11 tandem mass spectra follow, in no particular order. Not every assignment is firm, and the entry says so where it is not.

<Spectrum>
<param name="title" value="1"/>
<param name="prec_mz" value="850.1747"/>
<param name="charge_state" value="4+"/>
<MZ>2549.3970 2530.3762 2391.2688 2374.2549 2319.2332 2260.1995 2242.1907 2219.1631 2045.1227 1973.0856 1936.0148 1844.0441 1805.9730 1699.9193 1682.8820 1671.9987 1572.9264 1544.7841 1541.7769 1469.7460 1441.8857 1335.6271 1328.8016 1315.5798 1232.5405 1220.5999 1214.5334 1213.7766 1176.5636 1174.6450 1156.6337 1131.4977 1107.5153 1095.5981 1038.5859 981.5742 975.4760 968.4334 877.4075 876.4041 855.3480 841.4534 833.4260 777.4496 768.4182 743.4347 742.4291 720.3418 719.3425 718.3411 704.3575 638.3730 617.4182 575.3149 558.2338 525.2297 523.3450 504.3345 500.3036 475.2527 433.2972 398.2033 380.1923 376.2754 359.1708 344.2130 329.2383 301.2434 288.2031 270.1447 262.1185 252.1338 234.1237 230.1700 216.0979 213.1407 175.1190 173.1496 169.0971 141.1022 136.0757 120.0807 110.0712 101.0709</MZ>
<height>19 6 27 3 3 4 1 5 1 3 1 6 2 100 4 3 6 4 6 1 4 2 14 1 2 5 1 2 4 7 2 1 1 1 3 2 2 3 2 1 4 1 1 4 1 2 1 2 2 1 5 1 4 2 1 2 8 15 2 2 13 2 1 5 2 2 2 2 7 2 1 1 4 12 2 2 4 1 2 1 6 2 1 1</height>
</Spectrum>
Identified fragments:
y1 +K(tmt)	376.2754
y2 +G	433.2972
y3 +A	504.3345
y4 +L	617.4182
y5 +C(cam)	777.4496
y9	1174.6450
b2 +NF	262.1185
b3 +P	359.1708
y9-H2O	1156.6337
y12-H2O²⁺	742.4291
y14-NH3	1699.9193
a2	234.1237
internal-PA-CO	141.1022
internal-PA	169.0971
internal-SQ	216.0979
internal-PAT-H2O	252.1338
internal-PAT	270.1447
internal-PATQ	398.2033
internal-PPSQD	525.2297
internal-PATQC(cam)	558.2338
imm. Q	101.0709
imm. F	120.0807
imm. Y	136.0757
tag ion	230.1700
Putative IDs:
1. NFPPSQDASGDLYTTSSQLTLPATQC(cam)LAGK(tmt) (prob. 90%)
Mods: carbamidomethylation on C26 and a TMT 6/10/11-plex tag on K30
Chemical formula: C144[13C]4H234N37[15N]O51S
Error: -0.4 ppm
Protein's organism: Homo sapiens

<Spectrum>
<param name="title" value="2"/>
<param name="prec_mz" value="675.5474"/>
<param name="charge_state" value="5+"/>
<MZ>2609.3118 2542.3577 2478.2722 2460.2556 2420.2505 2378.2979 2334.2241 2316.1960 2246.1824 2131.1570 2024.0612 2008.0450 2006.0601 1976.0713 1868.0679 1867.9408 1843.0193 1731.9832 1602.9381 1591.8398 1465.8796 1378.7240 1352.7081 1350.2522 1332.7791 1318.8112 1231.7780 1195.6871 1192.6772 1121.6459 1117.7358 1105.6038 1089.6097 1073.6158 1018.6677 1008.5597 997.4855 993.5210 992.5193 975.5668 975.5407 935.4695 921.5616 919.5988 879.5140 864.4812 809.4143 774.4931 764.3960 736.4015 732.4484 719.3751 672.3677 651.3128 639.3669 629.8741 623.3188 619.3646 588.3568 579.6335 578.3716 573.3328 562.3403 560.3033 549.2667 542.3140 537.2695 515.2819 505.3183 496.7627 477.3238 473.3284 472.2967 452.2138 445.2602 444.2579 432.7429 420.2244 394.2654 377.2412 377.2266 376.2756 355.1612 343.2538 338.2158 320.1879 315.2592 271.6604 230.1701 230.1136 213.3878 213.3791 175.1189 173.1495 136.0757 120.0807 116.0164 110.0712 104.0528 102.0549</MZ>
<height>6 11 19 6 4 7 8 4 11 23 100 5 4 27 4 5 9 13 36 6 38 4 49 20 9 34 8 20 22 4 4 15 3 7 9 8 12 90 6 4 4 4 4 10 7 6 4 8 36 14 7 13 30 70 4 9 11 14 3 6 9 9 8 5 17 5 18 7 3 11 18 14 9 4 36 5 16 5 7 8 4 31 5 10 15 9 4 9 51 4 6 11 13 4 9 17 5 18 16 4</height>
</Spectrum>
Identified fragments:
y1 +K(tmt)	376.2756
y2 +E	505.3183
y3 +G	562.3403
y4 +K(tmt)	919.5988
y5 +V	1018.6677
y6 +V	1117.7358
y7 +N	1231.7780
y8 +S	1318.8112
y9 +F	1465.8796
y10 +H	1602.9381
y11 +E	1731.9832
y15	2131.1570
y16 +N(deam)	2246.1824
y18 +SS	2420.2505
b1 +(tmt)-F	377.2412
b2 +C(cam)	537.2695
b3 +N	651.3128
b4 +I	764.3960
y12-NH3	1843.0193
y17-NH3	2316.1960
y19-NH3	2460.2556
a3	623.3188
a4	736.4015
imm. E	102.0549
imm. M	104.0528
imm. H	110.0712
imm. F	120.0807
tag ion	230.1701
Putative IDs:
1. (tmt)-FC(cam)NIMGSSN(deam)GVDQEHFSNVVK(tmt)GEK(tmt) via the M+2 peak (prob. 85%)
Mods: a TMT 6/10/11-plex tag on the N-terminus, carbamidomethylation on C2, deamidation on N9, a TMT 6/10/11-plex tag on K21 and a TMT 6/10/11-plex tag on K24
Chemical formula: C137[13C]12H234N35[15N]3O46S2
Protein's organism: Homo sapiens

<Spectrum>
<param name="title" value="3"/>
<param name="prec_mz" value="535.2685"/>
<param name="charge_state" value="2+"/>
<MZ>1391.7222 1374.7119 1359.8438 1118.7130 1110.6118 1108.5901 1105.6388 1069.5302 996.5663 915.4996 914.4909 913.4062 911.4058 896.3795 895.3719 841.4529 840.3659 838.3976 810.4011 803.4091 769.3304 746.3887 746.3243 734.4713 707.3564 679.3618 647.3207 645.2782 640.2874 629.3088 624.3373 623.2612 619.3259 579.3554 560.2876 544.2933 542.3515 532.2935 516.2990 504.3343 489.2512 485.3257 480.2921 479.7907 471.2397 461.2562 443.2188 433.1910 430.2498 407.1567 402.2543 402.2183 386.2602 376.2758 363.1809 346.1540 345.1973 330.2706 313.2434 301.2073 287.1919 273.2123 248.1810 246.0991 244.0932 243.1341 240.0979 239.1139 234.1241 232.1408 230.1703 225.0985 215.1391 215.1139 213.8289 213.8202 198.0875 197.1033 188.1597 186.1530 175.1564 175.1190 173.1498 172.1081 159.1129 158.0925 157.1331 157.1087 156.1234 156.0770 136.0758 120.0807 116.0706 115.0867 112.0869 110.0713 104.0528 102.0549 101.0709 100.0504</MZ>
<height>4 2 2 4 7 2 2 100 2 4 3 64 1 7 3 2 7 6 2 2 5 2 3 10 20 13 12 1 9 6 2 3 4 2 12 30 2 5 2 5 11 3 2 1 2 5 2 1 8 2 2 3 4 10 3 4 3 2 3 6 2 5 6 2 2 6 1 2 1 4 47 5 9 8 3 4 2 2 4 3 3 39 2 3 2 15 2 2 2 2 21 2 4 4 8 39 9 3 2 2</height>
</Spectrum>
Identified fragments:
y1 +R	175.1190
y2 +G	232.1408
y3 +M	363.1809
y5 +NY	640.2874
y6 +E	769.3304
b1 +(tmt)-A	301.2073
b2 +E	430.2498
b3 +N	544.2933
b4 +Y	707.3564
b5 +M	838.3976
y1-H2O	157.1087
y1-NH3	158.0925
y2-NH3	215.1139
y3-NH3	346.1540
y5-NH3	623.2612
a1	273.2123
a2	402.2543
a3	516.2990
a4	679.3618
a5	810.4011
p	1069.5302
internal-ENY	407.1567
imm. E	102.0549
imm. M	104.0528
imm. R-NH3	112.0869
imm. Y	136.0758
tag ion	230.1703
Putative IDs:
1. (tmt)-AENYMGR (prob. 99%)
Mods: a TMT 6/10/11-plex tag on the N-terminus
Chemical formula: C42[13C]4H73N12[15N]O14S
Error: -0.1 ppm
Protein's organism: Homo sapiens

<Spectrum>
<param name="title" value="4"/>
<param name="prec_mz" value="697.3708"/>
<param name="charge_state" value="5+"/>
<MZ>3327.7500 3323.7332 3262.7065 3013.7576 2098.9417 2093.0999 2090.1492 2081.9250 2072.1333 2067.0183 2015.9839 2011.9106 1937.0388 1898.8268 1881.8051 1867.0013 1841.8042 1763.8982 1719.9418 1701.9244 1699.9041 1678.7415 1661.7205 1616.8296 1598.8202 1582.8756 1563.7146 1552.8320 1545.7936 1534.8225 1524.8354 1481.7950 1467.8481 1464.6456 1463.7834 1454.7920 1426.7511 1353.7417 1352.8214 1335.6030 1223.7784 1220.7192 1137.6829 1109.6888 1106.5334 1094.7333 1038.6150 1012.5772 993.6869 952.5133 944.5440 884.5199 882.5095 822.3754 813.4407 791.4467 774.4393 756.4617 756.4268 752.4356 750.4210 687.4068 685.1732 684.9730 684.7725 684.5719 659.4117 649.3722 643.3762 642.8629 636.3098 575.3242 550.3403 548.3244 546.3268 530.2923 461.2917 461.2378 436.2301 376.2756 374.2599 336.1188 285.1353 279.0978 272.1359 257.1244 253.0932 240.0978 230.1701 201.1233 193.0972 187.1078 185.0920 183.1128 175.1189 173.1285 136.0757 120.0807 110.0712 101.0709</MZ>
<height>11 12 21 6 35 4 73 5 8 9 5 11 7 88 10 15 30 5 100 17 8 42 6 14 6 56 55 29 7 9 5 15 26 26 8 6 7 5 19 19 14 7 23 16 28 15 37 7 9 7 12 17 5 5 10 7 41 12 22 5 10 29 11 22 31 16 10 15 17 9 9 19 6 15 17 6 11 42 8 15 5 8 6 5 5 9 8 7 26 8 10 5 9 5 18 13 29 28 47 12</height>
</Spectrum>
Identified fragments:
y1 +K(tmt)	376.2756
y4 +FLK(tmt)	993.6869
y5 +T	1094.7333
y6 +E	1223.7784
y7 +E	1352.8214
y8 +N(deam)	1467.8481
y9 +D	1582.8756
y10 +H	1719.9418
y11 +F	1867.0013
b7	1038.6150
b8 +V	1137.6829
b9²⁺ +M(ox)	642.8629
b11 +C(cam)T	1545.7936
b12 +A	1616.8296
b13 +F	1763.8982
b15 +HD	2015.9839
y10-H2O	1701.9244
b9-CH4SO	1220.7192
b10-H2O	1426.7511
b11-CH4SO	1481.7950
b12-CH4SO	1552.8320
b12-H2O	1598.8202
b13-CH4SO	1699.9041
b16-CH4SO	2067.0183
a8	1109.6888
p-CH4SO⁵⁺	684.5719
imm. H	110.0712
imm. F	120.0807
tag ion	230.1701
p-CH4SO⁵⁺ M+1	684.7725
p-CH4SO⁵⁺ M+2	684.9730
p-CH4SO⁵⁺ M+3	685.1732
Putative IDs:
1. (tmt)-LVRPEVDVM(ox)C(cam)TAFHDN(deam)EETFLK(tmt)K(tmt) (prob. 99%)
Mods: a TMT 6/10/11-plex tag on the N-terminus, oxidation on M9, carbamidomethylation on C10, deamidation on N16, a TMT 6/10/11-plex tag on K22 and a TMT 6/10/11-plex tag on K23
Chemical formula: C146[13C]12H251N34[15N]3O46S2
Error: -0.5 ppm
Protein's organism: Homo sapiens

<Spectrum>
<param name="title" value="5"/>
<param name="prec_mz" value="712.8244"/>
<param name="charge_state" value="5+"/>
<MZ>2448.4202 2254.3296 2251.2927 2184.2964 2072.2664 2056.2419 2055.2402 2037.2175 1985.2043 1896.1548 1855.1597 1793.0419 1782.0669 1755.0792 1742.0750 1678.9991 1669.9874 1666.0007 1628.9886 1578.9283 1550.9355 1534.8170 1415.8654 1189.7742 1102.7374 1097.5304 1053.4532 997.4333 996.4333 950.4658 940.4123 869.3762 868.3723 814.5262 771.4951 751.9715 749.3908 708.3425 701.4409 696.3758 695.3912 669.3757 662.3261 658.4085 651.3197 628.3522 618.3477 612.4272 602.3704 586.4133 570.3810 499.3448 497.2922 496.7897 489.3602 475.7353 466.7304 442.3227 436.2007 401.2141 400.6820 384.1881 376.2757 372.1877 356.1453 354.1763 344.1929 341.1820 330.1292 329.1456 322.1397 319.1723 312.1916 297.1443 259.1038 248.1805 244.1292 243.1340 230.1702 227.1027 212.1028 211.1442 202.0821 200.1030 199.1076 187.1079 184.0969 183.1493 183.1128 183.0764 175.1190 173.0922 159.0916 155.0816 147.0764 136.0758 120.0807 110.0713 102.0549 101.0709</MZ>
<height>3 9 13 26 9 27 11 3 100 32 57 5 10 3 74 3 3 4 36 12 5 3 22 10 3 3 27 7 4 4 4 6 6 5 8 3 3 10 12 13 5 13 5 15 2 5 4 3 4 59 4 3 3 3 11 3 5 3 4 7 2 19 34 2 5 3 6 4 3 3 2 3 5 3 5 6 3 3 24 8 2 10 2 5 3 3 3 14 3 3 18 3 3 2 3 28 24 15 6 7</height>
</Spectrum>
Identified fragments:
y1 +K(tmt)	376.2757
y2 +I	489.3602
y3 +P	586.4133
y4 +D	701.4409
y5 +I	814.5262
b11	1628.9886
b12 +L	1742.0750
b13 +L	1855.1597
b15 +EA	2055.2402
b17 +QA	2254.3296
b15-H2O	2037.2175
internal-AAT	244.1292
internal-TGY	322.1397
internal-EAQ	329.1456
internal-QAAT	372.1877
imm. Q	101.0709
imm. E	102.0549
imm. F	120.0807
imm. Y	136.0758
tag ion	230.1702
b15 M+1	2056.2419
Putative IDs:
1. (tmt)-K(tmt)GIIRPGTAFELLEAQAATGYVIDPIK(tmt) via the M+1 peak (prob. 90%)
Mods: a TMT 6/10/11-plex tag on the N-terminus, a TMT 6/10/11-plex tag on K1 and a TMT 6/10/11-plex tag on K27
Chemical formula: C156[13C]12H275N36[15N]3O44
Protein's organism: Homo sapiens

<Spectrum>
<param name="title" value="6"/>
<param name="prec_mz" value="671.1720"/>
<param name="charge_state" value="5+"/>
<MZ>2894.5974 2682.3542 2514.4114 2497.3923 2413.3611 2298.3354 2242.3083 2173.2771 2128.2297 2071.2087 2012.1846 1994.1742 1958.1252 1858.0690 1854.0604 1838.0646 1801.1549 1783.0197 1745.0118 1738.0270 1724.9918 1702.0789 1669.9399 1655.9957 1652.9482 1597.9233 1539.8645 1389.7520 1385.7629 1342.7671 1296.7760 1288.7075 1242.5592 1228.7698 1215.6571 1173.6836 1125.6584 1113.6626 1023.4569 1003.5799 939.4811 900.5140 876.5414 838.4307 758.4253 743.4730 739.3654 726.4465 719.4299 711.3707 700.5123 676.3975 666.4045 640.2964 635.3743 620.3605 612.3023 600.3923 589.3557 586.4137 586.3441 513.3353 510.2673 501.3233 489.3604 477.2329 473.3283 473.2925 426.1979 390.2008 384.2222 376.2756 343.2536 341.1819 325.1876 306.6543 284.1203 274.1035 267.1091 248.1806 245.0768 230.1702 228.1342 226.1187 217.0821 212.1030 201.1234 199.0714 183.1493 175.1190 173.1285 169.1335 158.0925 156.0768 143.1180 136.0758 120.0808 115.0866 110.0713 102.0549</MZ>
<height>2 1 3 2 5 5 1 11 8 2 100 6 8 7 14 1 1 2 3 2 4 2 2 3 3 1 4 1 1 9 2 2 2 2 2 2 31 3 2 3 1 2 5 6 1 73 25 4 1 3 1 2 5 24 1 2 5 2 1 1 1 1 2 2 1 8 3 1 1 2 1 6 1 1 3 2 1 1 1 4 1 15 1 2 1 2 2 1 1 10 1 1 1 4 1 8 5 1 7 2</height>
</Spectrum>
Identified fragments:
y1 +R	175.1190
y4 +PNK(tmt)	743.4730
y8	1125.6584
y11 +FK(tmt)D	1745.0118
y13 +NV	1958.1252
y14 +I	2071.2087
y15 +G	2128.2297
y17 +GL	2298.3354
y18 +N(deam)	2413.3611
y19 +T	2514.4114
b1 +(tmt)-C(cam)	390.2008
b2 +S	477.2329
b3 +Y	640.2964
b4 +V	739.3654
b5 +V	838.4307
b6 +T	939.4811
y1-NH3	158.0925
y4-NH3	726.4465
y19-NH3	2497.3923
a3	612.3023
a4	711.3707
internal-VT-CO	173.1285
internal-TN(deam)-H2O	199.0714
internal-VT	201.1234
internal-PN	212.1030
internal-TN(deam)	217.0821
internal-IN	228.1342
internal-TN(deam)G	274.1035
internal-GINV	384.2222
internal-K(tmt)D	473.2925
internal-FK(tmt)D	620.3605
internal-VFK(tmt)D	719.4299
imm. F	120.0808
imm. Y	136.0758
tag ion	230.1702
Putative IDs:
1. (tmt)-C(cam)SYVVTN(deam)GLGINVFK(tmt)DPVADPNK(tmt)R (prob. 90%)
Mods: a TMT 6/10/11-plex tag on the N-terminus, carbamidomethylation on C1, deamidation on N7, a TMT 6/10/11-plex tag on K15 and a TMT 6/10/11-plex tag on K23
Chemical formula: C141[13C]12H246N35[15N]3O43S
Error: -0.9 ppm
Protein's organism: Homo sapiens

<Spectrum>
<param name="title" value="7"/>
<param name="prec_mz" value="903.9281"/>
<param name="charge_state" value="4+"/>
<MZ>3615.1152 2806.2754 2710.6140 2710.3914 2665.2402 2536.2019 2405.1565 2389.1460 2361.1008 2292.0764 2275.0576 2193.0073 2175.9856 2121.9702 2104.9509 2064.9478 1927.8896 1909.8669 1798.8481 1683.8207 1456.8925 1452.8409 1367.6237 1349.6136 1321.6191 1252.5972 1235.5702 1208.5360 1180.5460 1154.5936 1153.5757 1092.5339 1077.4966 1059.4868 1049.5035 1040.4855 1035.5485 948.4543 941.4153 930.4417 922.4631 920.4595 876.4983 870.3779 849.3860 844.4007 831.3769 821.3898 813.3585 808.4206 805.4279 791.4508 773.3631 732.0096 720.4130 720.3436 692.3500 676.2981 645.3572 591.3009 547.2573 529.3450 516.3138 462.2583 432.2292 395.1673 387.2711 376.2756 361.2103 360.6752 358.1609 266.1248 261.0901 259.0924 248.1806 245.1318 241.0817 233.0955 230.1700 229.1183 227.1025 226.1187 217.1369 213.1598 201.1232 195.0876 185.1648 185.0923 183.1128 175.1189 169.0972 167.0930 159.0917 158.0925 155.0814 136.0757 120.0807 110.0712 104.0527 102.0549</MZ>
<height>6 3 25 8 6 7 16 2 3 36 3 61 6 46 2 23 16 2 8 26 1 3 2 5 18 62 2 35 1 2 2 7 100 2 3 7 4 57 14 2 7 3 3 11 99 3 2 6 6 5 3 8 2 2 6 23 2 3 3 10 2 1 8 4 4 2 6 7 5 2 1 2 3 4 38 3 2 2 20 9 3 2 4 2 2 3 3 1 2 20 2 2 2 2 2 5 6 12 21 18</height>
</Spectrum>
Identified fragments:
b1 +(tmt)-M	361.2103
b2 +T	462.2583
b3 +E	591.3009
b4 +E	720.3436
b5 +E	849.3860
b6 +V	948.4543
b7 +E	1077.4966
b8 +M	1208.5360
b9 +L	1321.6191
b5-H2O	831.3769
b6-H2O	930.4417
b7-H2O	1059.4868
a4	692.3500
a5	821.3898
a6	920.4595
a7	1049.5035
a8	1180.5460
internal-GH-CO	167.0930
internal-LV-CO	185.1648
internal-GH	195.0876
internal-EV-CO	201.1232
internal-LV	213.1598
internal-ML-CO	217.1369
internal-EV	229.1183
internal-EM-CO	233.0955
internal-EE-H2O	241.0817
internal-ML	245.1318
internal-EE	259.0924
internal-EM	261.0901
internal-AGH	266.1248
internal-EEV	358.1609
internal-AGHE	395.1673
imm. E	102.0549
imm. M	104.0527
imm. H	110.0712
imm. Y	136.0757
tag ion	230.1700
Putative IDs:
1. (tmt)-MTEEEVEMLVAGHEDSNGC(cam)INYEELVRMV (prob. 90%)
Mods: a TMT 6/10/11-plex tag on the N-terminus and carbamidomethylation on C19
Chemical formula: C148[13C]4H243N38[15N]O54S4
Error: +10.5 ppm
Protein's organism: Homo sapiens

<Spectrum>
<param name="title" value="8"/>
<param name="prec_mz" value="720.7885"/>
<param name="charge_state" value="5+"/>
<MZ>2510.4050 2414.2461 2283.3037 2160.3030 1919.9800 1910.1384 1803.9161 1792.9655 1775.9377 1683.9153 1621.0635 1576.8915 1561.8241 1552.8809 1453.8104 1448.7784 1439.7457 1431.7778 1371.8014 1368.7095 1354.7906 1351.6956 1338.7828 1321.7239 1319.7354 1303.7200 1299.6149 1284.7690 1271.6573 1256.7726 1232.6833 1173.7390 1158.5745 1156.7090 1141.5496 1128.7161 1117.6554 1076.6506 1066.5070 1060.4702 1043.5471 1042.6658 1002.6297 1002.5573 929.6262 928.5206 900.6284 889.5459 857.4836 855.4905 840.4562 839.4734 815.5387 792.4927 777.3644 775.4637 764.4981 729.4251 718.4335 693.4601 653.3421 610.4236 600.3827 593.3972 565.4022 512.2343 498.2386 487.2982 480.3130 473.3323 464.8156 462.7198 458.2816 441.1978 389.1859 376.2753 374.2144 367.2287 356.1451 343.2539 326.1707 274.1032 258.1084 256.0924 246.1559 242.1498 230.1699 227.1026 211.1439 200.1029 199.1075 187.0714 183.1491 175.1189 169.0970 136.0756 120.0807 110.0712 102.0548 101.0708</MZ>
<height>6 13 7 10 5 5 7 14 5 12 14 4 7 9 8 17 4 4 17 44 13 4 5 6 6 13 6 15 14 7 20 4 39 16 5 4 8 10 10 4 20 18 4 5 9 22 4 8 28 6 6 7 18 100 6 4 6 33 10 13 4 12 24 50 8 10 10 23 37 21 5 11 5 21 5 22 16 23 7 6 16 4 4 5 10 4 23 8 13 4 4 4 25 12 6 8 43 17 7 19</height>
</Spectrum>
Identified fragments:
y1 +K(tmt)	376.2753
y9	1338.7828
y10 +D	1453.8104
y11 +V	1552.8809
y12 +M	1683.9153
b3 +(tmt)-K(tmt)LN(deam)	815.5387
b5 +FN	1076.6506
b8 +GEG	1319.7354
b9 +E	1448.7784
b12 +PEE	1803.9161
imm. Q	101.0708
imm. E	102.0548
imm. F	120.0807
tag ion	230.1699
Putative IDs:
1. (tmt)-K(tmt)LN(deam)FNGEGEPEELMVDNWRPAQPLK(tmt) (prob. 75%)
2. (tmt)-K(tmt)LNFN(deam)GEGEPEELMVDNWRPAQPLK(tmt) (prob. 10%)
Protein's organism: Homo sapiens

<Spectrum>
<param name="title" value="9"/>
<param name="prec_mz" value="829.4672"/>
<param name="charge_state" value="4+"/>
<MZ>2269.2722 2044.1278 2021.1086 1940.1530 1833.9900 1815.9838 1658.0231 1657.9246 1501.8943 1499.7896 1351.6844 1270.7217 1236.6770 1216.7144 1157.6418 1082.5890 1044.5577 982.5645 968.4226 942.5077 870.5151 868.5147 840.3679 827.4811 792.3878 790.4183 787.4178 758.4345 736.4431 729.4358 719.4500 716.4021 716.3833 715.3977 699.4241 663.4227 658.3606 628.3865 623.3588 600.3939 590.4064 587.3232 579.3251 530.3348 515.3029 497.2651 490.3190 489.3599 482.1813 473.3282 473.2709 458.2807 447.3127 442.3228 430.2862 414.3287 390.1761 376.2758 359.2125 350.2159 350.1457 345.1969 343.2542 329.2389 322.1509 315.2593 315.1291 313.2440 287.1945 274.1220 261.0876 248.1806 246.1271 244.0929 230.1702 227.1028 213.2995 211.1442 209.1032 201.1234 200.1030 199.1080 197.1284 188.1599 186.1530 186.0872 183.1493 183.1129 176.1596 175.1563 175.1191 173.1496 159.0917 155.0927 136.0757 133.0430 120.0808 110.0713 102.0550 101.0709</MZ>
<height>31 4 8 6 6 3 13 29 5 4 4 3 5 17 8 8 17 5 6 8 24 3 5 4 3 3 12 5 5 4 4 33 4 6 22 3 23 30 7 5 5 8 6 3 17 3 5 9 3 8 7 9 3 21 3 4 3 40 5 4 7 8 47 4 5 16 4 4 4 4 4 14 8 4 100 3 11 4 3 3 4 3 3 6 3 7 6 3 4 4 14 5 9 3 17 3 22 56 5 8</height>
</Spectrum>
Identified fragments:
y1 +R	175.1191
y4 +QIY	579.3251
y5 +H	716.3833
y6 +A	787.4178
y9 +GSL	1044.5577
y10 +L	1157.6418
y11 +L	1270.7217
b1 +(tmt)-D	345.1969
b2 +L	458.2807
b3 +G	515.3029
b4 +L	628.3865
b5 +A	699.4241
b6 +Q	827.4811
b7 +D	942.5077
b14	1833.9900
b16 +PI	2044.1278
b14-H2O	1815.9838
a2	430.2862
a4	600.3939
internal-AQD	315.1291
imm. Q	101.0709
imm. H	110.0713
imm. Y	136.0757
tag ion	230.1702
Putative IDs:
1. (tmt)-DLGLAQDSATSTK(tmt)SPILLGSLAHQIYR via the M+1 peak (prob. 99%)
Mods: a TMT 6/10/11-plex tag on the N-terminus and a TMT 6/10/11-plex tag on K13
Chemical formula: C141[13C]8H247N37[15N]2O45
Protein's organism: Homo sapiens

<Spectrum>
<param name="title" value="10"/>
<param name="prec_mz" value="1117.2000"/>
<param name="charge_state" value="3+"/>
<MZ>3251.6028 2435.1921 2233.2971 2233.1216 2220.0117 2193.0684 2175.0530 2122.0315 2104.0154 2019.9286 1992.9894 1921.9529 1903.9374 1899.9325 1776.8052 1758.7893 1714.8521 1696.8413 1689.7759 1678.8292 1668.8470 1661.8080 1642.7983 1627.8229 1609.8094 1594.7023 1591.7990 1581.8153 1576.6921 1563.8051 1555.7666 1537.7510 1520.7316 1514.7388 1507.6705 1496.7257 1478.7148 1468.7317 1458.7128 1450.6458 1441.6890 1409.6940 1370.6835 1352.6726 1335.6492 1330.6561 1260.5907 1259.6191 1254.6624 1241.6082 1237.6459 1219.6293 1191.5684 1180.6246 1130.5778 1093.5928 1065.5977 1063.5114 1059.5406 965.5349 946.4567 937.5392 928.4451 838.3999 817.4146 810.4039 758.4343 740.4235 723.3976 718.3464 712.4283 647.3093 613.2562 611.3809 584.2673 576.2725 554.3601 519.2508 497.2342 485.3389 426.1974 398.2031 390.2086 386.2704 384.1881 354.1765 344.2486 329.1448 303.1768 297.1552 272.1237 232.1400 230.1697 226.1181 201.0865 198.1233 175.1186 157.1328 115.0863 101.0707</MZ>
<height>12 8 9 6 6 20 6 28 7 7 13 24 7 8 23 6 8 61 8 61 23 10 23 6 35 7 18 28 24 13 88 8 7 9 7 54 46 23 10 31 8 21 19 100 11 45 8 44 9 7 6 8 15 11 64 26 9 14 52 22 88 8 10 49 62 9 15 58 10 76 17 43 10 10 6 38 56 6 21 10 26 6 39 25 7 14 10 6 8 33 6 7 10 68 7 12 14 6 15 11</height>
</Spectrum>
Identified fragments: none
Putative IDs: none found

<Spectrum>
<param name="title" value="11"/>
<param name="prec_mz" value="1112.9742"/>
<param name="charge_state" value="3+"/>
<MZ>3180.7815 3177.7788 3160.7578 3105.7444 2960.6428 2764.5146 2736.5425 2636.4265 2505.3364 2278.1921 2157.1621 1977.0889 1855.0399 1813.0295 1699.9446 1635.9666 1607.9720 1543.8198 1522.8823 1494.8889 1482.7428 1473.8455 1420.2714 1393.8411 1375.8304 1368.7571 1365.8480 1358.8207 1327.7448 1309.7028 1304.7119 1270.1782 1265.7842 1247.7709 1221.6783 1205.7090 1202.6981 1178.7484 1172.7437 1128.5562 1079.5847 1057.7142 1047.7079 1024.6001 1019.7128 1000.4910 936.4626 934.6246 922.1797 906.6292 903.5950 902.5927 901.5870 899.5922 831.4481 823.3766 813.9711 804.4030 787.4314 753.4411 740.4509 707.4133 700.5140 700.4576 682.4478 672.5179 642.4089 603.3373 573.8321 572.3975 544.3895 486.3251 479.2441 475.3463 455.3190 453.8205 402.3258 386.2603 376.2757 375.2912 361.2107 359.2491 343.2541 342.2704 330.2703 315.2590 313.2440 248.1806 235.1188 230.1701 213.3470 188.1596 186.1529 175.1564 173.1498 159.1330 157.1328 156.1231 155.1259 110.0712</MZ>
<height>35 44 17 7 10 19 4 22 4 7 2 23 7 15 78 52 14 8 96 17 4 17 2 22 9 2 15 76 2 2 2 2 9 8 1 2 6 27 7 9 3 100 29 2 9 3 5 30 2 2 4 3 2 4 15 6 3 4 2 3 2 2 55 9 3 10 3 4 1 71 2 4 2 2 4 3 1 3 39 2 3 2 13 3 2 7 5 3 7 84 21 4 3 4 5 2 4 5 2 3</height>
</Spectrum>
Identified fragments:
y1 +K(tmt)	376.2757
y2 +V	475.3463
y3 +P	572.3975
y4 +Q	700.4576
y5 +K(tmt)	1057.7142
y6 +D	1172.7437
y7 +W	1358.8207
y8 +D	1473.8455
y10 +PE	1699.9446
y11 +L	1813.0295
y14 +SQE	2157.1621
b1 +(tmt)-I	343.2541
b2 +K(tmt)	700.5140
b4 +PH	934.6246
b5 +L	1047.7079
b6 +M	1178.7484
b7 +S	1265.7842
b8 +Q	1393.8411
b9 +E	1522.8823
b10 +L	1635.9666
b13 +PED	1977.0889
b15 +WD	2278.1921
y1-NH3	359.2491
y4-H2O	682.4478
b7-H2O	1247.7709
b8-H2O	1375.8304
a1	315.2590
a2	672.5179
a4	906.6292
a5	1019.7128
a8	1365.8480
a9	1494.8889
a10	1607.9720
internal-PH	235.1188
internal-K(tmt)P	455.3190
internal-PHLM	479.2441
internal-K(tmt)Q	486.3251
internal-WDK(tmt)Q	787.4314
internal-PEDWDK(tmt)	1000.4910
imm. H	110.0712
tag ion	230.1701
Putative IDs:
1. (tmt)-IK(tmt)PHLMSQELPEDWDK(tmt)QPVK(tmt) via the M+2 peak (prob. 99%)
Mods: a TMT 6/10/11-plex tag on the N-terminus, a TMT 6/10/11-plex tag on K2, a TMT 6/10/11-plex tag on K16 and a TMT 6/10/11-plex tag on K20
Chemical formula: C141[13C]16H252N32[15N]4O40S
Protein's organism: Homo sapiens

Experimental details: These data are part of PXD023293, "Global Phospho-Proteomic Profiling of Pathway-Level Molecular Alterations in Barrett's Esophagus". Sample from Homo sapiens. Proteolytic enzyme: trypsin. Data were collected on Q Exactive HF-X. Charge deconvolution was applied to those fragments whose charge was readable.